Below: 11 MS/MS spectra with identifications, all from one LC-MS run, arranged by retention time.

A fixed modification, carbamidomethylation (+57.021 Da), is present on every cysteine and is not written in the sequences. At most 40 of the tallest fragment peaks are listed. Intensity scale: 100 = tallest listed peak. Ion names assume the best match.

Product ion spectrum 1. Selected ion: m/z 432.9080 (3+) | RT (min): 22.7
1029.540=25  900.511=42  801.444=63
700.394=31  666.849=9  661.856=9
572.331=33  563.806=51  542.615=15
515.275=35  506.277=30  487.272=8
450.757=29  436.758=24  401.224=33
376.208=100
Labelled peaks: y4 = 572.331, y5 = 700.394, y6 = 801.444, y6 2+ = 401.224, y7 = 900.511, y7 2+ = 450.757, y8 = 1029.540, y8 2+ = 515.275, y9 2+ = 563.806, y9 3+ = 376.208, y8-H2O 2+ = 506.277
Candidates: {"VAPEVTQHFIR": "firm"}

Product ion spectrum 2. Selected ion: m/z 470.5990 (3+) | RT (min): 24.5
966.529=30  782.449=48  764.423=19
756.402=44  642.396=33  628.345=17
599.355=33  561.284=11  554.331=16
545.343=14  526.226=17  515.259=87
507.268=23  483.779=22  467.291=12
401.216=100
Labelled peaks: y3 = 401.216, y4 = 515.259, y5 = 628.345, y7 = 756.402, y9 = 966.529, y9 2+ = 483.779, b8 = 782.449, b8-H2O = 764.423
Candidates: {"DLSKPIGALNPER": "good"}

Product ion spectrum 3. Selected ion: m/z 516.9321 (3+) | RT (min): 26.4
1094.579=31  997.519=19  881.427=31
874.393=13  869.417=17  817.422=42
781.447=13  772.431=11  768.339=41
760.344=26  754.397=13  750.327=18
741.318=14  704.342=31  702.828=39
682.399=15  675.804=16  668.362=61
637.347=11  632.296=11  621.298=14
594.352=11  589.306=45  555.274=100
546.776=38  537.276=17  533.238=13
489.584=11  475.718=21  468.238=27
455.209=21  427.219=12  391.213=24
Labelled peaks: y4 = 468.238, y5 = 555.274, y6 = 668.362, y7 = 781.447, y9 = 997.519, y10 = 1094.579, b4 = 455.209, b7 = 768.339, b8 = 881.427, y5-H2O = 537.276, b4-CH4SO = 391.213, b7-CH4SO = 704.342, b7-H2O = 750.327, b8-CH4SO = 817.422, internal-PSEI = 427.219
Candidates: {"M(ox)GLHPSEIISGYTK": "good"}

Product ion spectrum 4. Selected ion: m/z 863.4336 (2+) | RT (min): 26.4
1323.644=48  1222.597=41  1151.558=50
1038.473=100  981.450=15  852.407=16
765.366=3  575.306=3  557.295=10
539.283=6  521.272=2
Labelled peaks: y8 = 852.407, y9 = 981.450, y10 = 1038.473, y11 = 1151.558, y12 = 1222.597, y13 = 1323.644, b6 = 575.306, b6-H2O = 557.295
Candidates: {"TSTLTAIGESSEISSSR": "good"}

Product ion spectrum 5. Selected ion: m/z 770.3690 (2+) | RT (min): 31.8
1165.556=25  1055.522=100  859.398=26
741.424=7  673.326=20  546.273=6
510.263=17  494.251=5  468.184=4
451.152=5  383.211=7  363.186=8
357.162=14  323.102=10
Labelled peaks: y3 = 363.186, y4 = 510.263, y5 = 673.326, y6 = 859.398, y8 = 1055.522, y9-H2O = 1165.556, b4-NH3 = 468.184, internal-PVW = 383.211, internal-PVWY = 546.273
Candidates: {"NNQQPVWYFTDK": "good"}

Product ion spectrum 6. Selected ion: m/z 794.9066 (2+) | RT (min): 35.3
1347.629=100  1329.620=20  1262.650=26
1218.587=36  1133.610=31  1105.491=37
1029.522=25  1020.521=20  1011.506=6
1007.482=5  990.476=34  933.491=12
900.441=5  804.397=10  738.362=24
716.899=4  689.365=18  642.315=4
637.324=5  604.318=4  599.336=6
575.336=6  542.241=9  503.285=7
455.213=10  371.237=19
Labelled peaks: y4 = 503.285, y5 = 689.365, y6 = 804.397, y7 = 990.476, y8 = 1105.491, y9 = 1218.587, y10 = 1347.629, y11 2+ = 738.362, b3 = 371.237, b5 = 599.336, b7 = 900.441, b10 = 1329.620
Candidates: {"IKELDWDWDQLK": "firm"}

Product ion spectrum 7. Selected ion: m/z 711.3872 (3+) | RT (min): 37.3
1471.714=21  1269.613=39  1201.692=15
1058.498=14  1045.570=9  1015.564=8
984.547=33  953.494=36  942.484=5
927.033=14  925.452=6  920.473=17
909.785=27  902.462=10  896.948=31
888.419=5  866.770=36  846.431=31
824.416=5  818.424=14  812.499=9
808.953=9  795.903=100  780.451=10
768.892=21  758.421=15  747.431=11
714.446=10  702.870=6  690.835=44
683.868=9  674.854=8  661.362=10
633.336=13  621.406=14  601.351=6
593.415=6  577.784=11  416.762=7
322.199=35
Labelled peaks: y7 = 942.484, y9 2+ = 577.784, y11 2+ = 690.835, y13 2+ = 795.903, y14 2+ = 846.431, y15 2+ = 896.948, y16 2+ = 953.494, y7-NH3 = 925.452, b6-H2O = 621.406
Candidates: {"LLLTTPLPEPDSYRVDFR": "good"}

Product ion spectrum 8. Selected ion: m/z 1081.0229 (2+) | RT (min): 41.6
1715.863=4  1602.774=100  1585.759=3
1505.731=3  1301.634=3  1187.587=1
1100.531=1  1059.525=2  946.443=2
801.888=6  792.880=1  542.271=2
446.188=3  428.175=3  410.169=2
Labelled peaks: y4 = 542.271, y7 = 946.443, y8 = 1059.525, y9 = 1187.587, y10 = 1301.634, y12 = 1505.731, y13 = 1602.774, y13 2+ = 801.888, y14 = 1715.863, b5 = 446.188, y13-NH3 = 1585.759, y13-H2O 2+ = 792.880, b5-H2O = 428.175
Candidates: {"EGTSAIPGFNQIQFEGFYR": "good"}

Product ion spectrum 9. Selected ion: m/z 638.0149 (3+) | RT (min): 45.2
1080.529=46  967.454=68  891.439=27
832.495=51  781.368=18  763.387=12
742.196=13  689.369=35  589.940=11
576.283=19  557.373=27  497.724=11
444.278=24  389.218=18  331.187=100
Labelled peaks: y4 = 444.278, y5 = 557.373, y7 = 832.495, b5 = 576.283, b6 = 689.369, b8 = 967.454, b9 = 1080.529, internal-IFQ = 389.218
Candidates: {"GFKDQIYDIFQLLPSK": "good"}

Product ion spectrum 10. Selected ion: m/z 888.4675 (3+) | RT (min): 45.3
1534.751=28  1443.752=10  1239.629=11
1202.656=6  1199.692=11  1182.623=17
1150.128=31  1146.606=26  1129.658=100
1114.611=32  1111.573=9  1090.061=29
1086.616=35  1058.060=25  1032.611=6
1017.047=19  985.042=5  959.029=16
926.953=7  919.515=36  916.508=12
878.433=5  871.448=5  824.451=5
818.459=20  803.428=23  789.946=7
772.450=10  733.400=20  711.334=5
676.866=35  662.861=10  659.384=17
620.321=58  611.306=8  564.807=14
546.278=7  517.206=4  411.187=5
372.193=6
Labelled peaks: y4 = 546.278, y6 = 772.450, y7 = 919.515, y8 = 1032.611, y9 = 1129.658, y15 2+ = 959.029, y17 2+ = 1090.061, y18 2+ = 1146.606, b4 = 372.193, b12 2+ = 711.334, b13 = 1534.751, y17-CH4SO 2+ = 1058.060, y18-CH4SO 2+ = 1114.611
Candidates: {"TAQALM(ox)DFNREQLPLFIIANWR": "good"}
Another precursor seems to contribute: RLGHNFVGTEQILLGLIGEGTGIAAK/3 at m/z 888.84, with y9 = 803.428, b7 = 824.451, y10 = 916.508, y12 = 1086.616, b10 = 1111.573, b11 = 1239.629

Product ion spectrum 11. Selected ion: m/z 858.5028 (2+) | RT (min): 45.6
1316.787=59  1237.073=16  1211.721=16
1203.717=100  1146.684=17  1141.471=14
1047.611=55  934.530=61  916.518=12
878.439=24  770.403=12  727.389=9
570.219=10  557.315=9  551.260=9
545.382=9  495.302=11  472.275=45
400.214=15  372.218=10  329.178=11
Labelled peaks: y8 = 934.530, y9 = 1047.611, y10 = 1146.684, y11 = 1203.717, y12 = 1316.787, b4 = 329.178, b5 = 400.214, y8-H2O = 916.518, b6-H2O = 495.302
Candidates: {"GSALALGVLPYELLTAK": "good"}

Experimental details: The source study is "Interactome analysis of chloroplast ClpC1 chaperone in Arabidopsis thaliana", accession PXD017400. Organism of origin: Arabidopsis thaliana. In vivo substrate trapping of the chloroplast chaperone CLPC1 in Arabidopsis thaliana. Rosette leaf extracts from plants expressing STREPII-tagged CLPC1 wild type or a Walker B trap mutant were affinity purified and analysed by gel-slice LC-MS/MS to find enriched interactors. Sample conditions: material: rosette leaf, StrepTactin affinity eluate. Protease used: trypsin. The instrument was Q Exactive.